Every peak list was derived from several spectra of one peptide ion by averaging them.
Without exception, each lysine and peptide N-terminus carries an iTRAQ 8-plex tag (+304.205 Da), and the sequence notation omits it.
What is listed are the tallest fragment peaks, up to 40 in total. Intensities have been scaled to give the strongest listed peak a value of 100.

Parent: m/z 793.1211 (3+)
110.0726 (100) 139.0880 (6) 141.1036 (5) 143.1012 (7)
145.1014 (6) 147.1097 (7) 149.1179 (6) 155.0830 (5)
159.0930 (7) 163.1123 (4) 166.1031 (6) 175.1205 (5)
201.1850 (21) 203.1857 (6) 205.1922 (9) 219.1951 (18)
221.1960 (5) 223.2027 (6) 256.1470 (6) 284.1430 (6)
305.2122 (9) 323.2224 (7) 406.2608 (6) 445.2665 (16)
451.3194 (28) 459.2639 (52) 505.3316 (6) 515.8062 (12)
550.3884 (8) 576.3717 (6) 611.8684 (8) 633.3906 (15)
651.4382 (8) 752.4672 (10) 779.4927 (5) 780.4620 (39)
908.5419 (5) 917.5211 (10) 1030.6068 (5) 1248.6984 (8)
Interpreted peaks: H immonium 110.0726 | b6^2 459.2639 | b5 780.4620 | y1 451.3194 | b4 633.3906 | b7^2 515.8062 | b6 917.5211 | a5 752.4672 | intact tag 305.2122 | y8 1248.6984 | y3 651.4382 | y2 550.3884 | W immonium 159.0930 | internal-PW-28 256.1470 | b3 576.3717 | b1 406.2608 | internal-PW 284.1430 | b2 505.3316 | y4 779.4927 | internal-GP 155.0830 | b7 1030.6068 | y5 908.5419
Possible peptides:
  TVAGFHLVGPWEQTVK (firm, 99%)
Molecular formula: C97[13C]14H173N27[15N]2O28
Calculated mass: 2376.3415 Da
Cleavages seen: 13 of 15
Protein match: DNA gyrase inhibitor (sbmC, P33012)
Organism: Escherichia coli
Stretches of unproven order: G9-W11

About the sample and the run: The origin of the sample is Escherichia coli. Fragmentation method: HCD.